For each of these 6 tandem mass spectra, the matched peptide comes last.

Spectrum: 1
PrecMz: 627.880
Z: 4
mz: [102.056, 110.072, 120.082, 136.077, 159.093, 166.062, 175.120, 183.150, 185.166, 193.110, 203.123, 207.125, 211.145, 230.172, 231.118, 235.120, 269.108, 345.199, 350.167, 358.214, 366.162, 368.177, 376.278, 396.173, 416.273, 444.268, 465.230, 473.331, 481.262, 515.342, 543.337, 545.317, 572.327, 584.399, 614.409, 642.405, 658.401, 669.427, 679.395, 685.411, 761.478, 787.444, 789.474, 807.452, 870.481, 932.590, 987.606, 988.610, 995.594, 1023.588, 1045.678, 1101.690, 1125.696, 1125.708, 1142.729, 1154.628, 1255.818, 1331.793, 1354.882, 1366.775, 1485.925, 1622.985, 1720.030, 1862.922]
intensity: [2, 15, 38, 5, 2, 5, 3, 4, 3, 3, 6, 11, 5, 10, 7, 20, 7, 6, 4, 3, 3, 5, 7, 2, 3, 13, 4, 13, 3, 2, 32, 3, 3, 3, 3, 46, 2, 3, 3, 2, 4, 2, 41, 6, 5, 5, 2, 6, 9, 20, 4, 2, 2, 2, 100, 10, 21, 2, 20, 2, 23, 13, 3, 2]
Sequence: (tmt)-DVVVFPHMVIPLFVGRPK(tmt)
Confidence: very high
Cleavages seen: 14 of 17
Stretches of unproven order: F13-R16
Peak annotations: 1142.729 -> y8 | 642.405 -> b4 | 789.474 -> b5 | 120.082 -> imm(F) | 543.337 -> b3 | 1485.925 -> y11 | 1255.818 -> y9 | 1023.588 -> b7 | 235.120 -> internal PH | 1354.882 -> y10 | 110.072 -> imm(H) | 1622.985 -> y12 | 473.331 -> y2 | 444.268 -> b2 | 207.125 -> internal PH-CO | 1154.628 -> b8 | 230.172 -> whole tag | 995.594 -> a7 | 231.118 -> internal MV | 269.108 -> internal HM | 376.278 -> y1 | 345.199 -> b1 | 203.123 -> internal MV-CO | 211.145 -> internal IP | 932.590 -> y6 | 368.177 -> internal HMV | 1045.678 -> y7 | 183.150 -> internal IP-CO | 761.478 -> a5 | 465.230 -> internal PHMV | 669.427 -> y4-NH3 | 366.162 -> internal PHM | 481.262 -> internal VFPH | 358.214 -> internal PLF | 614.409 -> a4 | 679.395 -> b16+++ | 416.273 -> a2 | 1720.030 -> y13 | 515.342 -> a3 | 1125.696 -> y8-NH3 | 1366.775 -> b10

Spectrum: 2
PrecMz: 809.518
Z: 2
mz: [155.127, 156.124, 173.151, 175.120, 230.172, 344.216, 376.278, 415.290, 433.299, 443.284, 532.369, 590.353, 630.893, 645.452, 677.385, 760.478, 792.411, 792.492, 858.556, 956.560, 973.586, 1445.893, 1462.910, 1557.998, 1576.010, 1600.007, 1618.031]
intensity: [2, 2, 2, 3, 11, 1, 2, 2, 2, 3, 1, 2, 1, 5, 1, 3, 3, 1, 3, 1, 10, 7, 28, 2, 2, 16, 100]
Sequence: (tmt)-RK(tmt)DDIVGK(tmt)
Confidence: high
Cleavages seen: 5 of 7
Stretches of unproven order: R1-D3
Peak annotations: 1618.031 -> prec | 230.172 -> whole tag | 973.586 -> b4 | 645.452 -> y4 | 858.556 -> b3 | 760.478 -> y5 | 376.278 -> y1 | 415.290 -> y2-H2O | 433.299 -> y2 | 532.369 -> y3 | 956.560 -> b4-NH3

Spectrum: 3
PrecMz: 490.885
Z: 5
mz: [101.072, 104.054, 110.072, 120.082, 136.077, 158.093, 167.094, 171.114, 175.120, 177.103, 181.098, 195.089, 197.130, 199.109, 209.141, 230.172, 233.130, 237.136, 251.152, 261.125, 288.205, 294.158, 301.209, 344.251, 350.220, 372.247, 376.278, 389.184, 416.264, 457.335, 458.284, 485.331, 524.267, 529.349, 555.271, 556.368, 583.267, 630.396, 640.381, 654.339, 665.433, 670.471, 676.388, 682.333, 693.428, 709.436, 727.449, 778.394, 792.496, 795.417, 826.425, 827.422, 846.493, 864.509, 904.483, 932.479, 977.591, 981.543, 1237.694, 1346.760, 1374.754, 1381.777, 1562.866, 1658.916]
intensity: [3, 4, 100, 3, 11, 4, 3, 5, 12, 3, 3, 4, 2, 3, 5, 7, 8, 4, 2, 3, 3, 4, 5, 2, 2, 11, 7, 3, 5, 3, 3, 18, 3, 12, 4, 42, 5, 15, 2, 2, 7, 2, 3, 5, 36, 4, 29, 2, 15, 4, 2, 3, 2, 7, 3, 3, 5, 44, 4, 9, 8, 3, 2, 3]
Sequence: (tmt)-AALAHVPYQGHVLHPTIQLR
Confidence: very high
Cleavages seen: 16 of 19
Stretches of unproven order: P7-G10
Peak annotations: 110.072 -> imm(H) | 556.368 -> b4 | 693.428 -> b5 | 727.449 -> y6 | 485.331 -> b3 | 792.496 -> b6 | 630.396 -> y5 | 175.120 -> y1 | 529.349 -> y4 | 372.247 -> b2 | 136.077 -> imm(Y) | 1346.760 -> a11 | 1374.754 -> b11 | 233.130 -> internal PY-CO | 230.172 -> whole tag | 864.509 -> y7 | 665.433 -> a5 | 209.141 -> internal HV-CO | 977.591 -> y8 | 583.267 -> internal PYQGH | 416.264 -> y3 | 682.333 -> internal PYQGHV | 301.209 -> b1 | 171.114 -> internal PT-CO | 1237.694 -> b10 | 237.136 -> internal HV | 195.089 -> internal GH | 294.158 -> internal GHV | 158.093 -> y1-NH3 | 709.436 -> y6-H2O | 101.072 -> imm(Q) | 1658.916 -> y14 | 167.094 -> internal GH-CO | 288.205 -> y2 | 199.109 -> internal PT | 261.125 -> internal PY | 181.098 -> internal PT-H2O | 1381.777 -> y12-NH3 | 389.184 -> internal PYQ | 457.335 -> a3 | 846.493 -> y7-H2O | 350.220 -> internal HVL | 344.251 -> a2 | 251.152 -> internal LH | 197.130 -> internal VP

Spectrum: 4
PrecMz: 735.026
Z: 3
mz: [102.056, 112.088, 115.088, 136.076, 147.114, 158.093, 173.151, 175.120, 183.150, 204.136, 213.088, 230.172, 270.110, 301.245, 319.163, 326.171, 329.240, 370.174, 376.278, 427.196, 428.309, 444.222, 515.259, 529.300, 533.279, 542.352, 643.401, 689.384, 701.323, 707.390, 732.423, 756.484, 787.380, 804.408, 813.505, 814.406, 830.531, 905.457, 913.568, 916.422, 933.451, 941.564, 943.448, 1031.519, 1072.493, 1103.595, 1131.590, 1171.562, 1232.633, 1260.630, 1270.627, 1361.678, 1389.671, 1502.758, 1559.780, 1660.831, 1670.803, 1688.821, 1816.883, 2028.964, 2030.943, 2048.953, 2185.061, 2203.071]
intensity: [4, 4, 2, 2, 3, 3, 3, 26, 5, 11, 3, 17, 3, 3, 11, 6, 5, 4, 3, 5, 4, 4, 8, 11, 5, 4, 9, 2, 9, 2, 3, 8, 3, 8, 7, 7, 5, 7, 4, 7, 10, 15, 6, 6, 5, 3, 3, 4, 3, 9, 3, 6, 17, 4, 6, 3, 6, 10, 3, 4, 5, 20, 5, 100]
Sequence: (tmt)-STDRDEVVEEIGEAGPDR
Confidence: very high
Cleavages seen: 14 of 17
Stretches of unproven order: S1-D3, P16-D17
Peak annotations: 2203.071 -> prec | 175.120 -> y1 | 230.172 -> whole tag | 1389.671 -> b10 | 933.451 -> b6 | 1688.821 -> b13 | 1260.630 -> b9 | 701.323 -> y7 | 804.408 -> b5 | 515.259 -> y5 | 905.457 -> a6 | 916.422 -> b6-NH3 | 814.406 -> y8 | 1361.678 -> a10 | 1559.780 -> b12 | 1670.803 -> y15 | 943.448 -> y9 | 1072.493 -> y10 | 533.279 -> b3 | 427.196 -> y4-NH3 | 2028.964 -> b17 | 102.056 -> imm(E) | 370.174 -> y3-NH3 | 1502.758 -> b11 | 1171.562 -> y11 | 112.088 -> imm(R-NH3) | 444.222 -> y4 | 1131.590 -> b8 | 158.093 -> y1-NH3 | 787.380 -> b5-NH3 | 1660.831 -> a13 | 1103.595 -> a8 | 1270.627 -> y12 | 270.110 -> internal GPD | 1816.883 -> b15 | 1232.633 -> a9 | 689.384 -> b4

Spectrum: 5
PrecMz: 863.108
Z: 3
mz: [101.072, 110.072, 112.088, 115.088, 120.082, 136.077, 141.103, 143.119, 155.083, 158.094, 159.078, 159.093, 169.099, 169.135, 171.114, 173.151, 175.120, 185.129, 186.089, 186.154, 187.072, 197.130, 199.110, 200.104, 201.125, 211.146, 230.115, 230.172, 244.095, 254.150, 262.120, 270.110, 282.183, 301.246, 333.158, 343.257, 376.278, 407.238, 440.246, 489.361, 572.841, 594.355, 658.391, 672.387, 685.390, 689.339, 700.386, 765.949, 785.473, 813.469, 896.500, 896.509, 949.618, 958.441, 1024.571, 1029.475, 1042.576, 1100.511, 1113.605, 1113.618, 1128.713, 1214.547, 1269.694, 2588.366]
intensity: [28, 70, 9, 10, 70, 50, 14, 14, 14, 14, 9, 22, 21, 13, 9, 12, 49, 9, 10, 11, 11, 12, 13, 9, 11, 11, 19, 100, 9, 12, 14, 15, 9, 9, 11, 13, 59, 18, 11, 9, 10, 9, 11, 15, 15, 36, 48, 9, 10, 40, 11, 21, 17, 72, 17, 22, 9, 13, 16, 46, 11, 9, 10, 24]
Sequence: (tmt)-LDANGLTQALFNAAPGDWAAGER
Confidence: very high
Cleavages seen: 11 of 22
Stretches of unproven order: D2-G5, T7-Q8, L10-F11, P15-D17, W18-E22
Peak annotations: 230.172 -> whole tag | 958.441 -> y9 | 120.082 -> imm(F) | 175.120 -> y1 | 700.386 -> b5 | 813.469 -> b6 | 689.339 -> y6 | 101.072 -> imm(Q) | 159.093 -> imm(W) | 1029.475 -> y10 | 1024.571 -> b8-H2O | 1113.605 -> b9 | 672.387 -> a5 | 270.110 -> internal PGD | 158.094 -> y1-NH3 | 1100.511 -> y11 | 343.257 -> b1 | 896.500 -> b7-H2O | 333.158 -> internal FNA | 785.473 -> a6 | 1042.576 -> b8 | 200.104 -> internal AAG | 112.088 -> imm(R-NH3) | 1214.547 -> y12

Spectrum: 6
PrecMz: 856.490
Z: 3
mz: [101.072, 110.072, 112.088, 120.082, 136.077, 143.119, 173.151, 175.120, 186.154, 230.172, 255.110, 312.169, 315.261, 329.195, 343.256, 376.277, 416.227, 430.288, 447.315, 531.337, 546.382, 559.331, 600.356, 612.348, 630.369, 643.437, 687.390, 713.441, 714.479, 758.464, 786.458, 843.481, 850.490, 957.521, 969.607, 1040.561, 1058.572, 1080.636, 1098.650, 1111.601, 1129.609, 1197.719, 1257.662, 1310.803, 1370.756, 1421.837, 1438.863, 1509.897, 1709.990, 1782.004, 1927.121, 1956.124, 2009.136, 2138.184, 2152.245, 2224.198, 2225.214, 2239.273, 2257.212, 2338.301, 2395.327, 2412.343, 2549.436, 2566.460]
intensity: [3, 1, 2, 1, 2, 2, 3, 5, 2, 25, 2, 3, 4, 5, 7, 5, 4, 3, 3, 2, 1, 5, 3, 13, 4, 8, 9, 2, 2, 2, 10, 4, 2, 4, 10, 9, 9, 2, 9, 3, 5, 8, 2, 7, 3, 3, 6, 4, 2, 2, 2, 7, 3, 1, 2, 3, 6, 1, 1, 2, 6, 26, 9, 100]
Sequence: (tmt)-LSEAGVGNTAQLVEK(tmt)PVSPGR
Confidence: very high
Cleavages seen: 18 of 20
Stretches of unproven order: P16-V17, P19-G20
Peak annotations: 230.172 -> whole tag | 612.348 -> y6 | 969.607 -> y7 | 786.458 -> b6 | 687.390 -> b5 | 1058.572 -> b9 | 1098.650 -> y8 | 1040.561 -> b9-H2O | 1197.719 -> y9 | 1310.803 -> y10 | 343.256 -> b1 | 1956.124 -> b15 | 2225.214 -> y20 | 1438.863 -> y11 | 559.331 -> b3 | 175.120 -> y1 | 329.195 -> y3 | 1129.609 -> b10 | 957.521 -> b8 | 843.481 -> b7 | 630.369 -> b4 | 315.261 -> a1 | 1509.897 -> y12 | 416.227 -> y4 | 430.288 -> b2 | 1421.837 -> y11-NH3 | 101.072 -> imm(Q) | 1111.601 -> b10-H2O | 312.169 -> y3-NH3 | 2009.136 -> y18 | 1370.756 -> b12 | 1257.662 -> b11 | 758.464 -> a6 | 850.490 -> prec-H2O+++ | 2152.245 -> b17 | 1782.004 -> y15 | 531.337 -> a3 | 112.088 -> imm(R-NH3) | 1080.636 -> y8-H2O | 2239.273 -> b18 | 2138.184 -> y19

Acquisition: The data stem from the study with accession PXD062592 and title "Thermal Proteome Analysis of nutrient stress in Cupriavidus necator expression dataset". Taxon: Cupriavidus necator H16. The protease here was trypsin. What were the spectra measured on? Q Exactive. Note that fragments of known charge are reported as if singly charged.